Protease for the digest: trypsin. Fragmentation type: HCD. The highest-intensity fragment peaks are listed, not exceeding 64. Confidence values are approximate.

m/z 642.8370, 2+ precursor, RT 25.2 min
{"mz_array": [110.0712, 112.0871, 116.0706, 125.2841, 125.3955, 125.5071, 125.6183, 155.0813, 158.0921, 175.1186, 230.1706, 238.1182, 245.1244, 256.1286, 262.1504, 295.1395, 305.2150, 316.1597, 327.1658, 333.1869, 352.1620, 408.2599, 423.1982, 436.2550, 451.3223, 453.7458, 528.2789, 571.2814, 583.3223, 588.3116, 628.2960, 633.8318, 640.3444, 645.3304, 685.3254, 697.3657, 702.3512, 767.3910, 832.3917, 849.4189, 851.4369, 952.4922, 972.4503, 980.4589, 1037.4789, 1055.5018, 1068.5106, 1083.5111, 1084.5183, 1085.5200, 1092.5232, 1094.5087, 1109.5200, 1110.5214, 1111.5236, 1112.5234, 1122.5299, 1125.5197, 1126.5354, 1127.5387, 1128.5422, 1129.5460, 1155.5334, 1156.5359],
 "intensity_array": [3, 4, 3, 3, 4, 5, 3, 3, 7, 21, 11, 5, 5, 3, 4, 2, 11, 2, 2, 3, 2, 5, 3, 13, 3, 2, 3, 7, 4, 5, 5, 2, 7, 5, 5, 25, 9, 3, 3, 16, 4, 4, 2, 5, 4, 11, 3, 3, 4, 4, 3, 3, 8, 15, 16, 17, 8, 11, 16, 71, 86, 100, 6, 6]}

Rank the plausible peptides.
(tmtpro)-MFGGPGTASR
P(correct): 0.99

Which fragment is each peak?
112.0871  immonium R-NH3
158.0921  y1-NH3
175.1186  y1
238.1182  PGT-H2O internal
245.1244  y2-NH3
256.1286  PGT internal
262.1504  y2
305.2150  cleaved tag
316.1597  y3-NH3
327.1658  PGTA internal
333.1869  y3
408.2599  a1
436.2550  b1
571.2814  y6-NH3
583.3223  b2
588.3116  y6
633.8318  p-H2O(2+)
640.3444  b3
645.3304  y7
685.3254  y8-NH3
697.3657  b4
702.3512  y8
832.3917  y9-NH3
849.4189  y9
851.4369  b6
952.4922  b7

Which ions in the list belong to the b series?
b1, b2, b3, b4, b6 and b7.

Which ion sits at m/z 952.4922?
m/z 952.4922 = b7; the first 7 residues (MFGGPGT), charge 1+.

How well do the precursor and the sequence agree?
The m/z calculates to 642.8381, so the error is -1.7 ppm.

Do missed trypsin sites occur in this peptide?
No missed sites.